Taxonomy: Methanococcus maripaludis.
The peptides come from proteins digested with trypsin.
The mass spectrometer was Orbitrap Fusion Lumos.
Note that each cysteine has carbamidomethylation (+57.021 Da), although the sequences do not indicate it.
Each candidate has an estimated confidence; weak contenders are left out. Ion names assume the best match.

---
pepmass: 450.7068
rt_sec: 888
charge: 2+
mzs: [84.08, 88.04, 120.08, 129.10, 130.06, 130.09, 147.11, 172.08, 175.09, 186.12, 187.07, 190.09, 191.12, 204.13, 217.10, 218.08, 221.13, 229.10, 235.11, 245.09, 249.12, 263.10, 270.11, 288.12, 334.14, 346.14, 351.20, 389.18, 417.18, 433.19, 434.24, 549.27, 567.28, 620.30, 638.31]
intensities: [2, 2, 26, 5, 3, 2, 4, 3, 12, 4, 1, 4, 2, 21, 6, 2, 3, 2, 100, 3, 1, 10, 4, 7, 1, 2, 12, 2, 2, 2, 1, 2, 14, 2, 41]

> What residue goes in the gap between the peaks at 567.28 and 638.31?
Subtraction gives 71.03, which matches the residue mass of alanine (A) (71.04).

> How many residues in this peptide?
It contains 8 residues.

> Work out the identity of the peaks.
147.11 [y1], 204.13 [y2], 351.20 [y3], 567.28 [y5], 638.31 [y6], 263.10 [b2], 334.14 [b3], 129.10 [y1-H2O], 130.09 [y1-NH3], 186.12 [y2-H2O], 434.24 [y4-H2O], 549.27 [y5-H2O], 620.30 [y6-H2O], 245.09 [b2-H2O], 88.04 [a1], 235.11 [a2], 187.07 [AD internal], 221.13 [TF-CO internal], 249.12 [TF internal], 270.11 [ADT-H2O internal], 288.12 [ADT internal], 84.08 [immonium K-NH3], 120.08 [immonium F]

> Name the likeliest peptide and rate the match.
DFADTFGK
Est. probability: 0.99